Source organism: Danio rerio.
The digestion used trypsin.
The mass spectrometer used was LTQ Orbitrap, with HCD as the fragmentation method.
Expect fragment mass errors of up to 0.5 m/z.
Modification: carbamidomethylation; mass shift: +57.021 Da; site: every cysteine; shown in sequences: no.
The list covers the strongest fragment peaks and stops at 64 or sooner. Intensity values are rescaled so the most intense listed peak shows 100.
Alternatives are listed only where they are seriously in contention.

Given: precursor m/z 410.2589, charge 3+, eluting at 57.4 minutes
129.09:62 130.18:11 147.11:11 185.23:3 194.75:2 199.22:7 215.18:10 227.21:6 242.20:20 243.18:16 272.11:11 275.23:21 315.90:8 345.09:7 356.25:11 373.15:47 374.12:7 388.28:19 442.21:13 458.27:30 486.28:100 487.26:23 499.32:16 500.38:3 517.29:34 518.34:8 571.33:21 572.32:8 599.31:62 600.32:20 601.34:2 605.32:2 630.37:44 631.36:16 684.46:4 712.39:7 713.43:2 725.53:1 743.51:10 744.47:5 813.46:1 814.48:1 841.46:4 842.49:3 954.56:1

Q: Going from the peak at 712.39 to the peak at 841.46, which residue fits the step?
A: Observed difference: 129.07. Matching residue: glutamate (E). Residue mass: 129.04.

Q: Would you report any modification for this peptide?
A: Negative.

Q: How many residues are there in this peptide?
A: Peptide length = 10 residues.

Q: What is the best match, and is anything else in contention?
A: KLKTQLELQK - 0.99

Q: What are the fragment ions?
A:
- 599.31: b5+
- 129.09: y1-H2O+
- 630.37: y5+
- 517.29: y4+
- 275.23: y2+
- 242.20: b2+
- 600.32: b5+ M+1
- 388.28: y3+
- 499.32: y4-H2O+
- 631.36: y5+ M+1
- 147.11: y1+
- 518.34: y4+ M+1
- 315.90: y5++
- 712.39: b6+
- 841.46: b7+
- 500.38: y4-H2O+ M+1
- 713.43: b6+ M+1
- 954.56: b8+

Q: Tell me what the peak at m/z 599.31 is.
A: The peak at m/z 599.31 is b5+: the first 5 residues (KLKTQ), charge 1+.

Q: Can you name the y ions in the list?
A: y1, y2, y3, y4 and y5.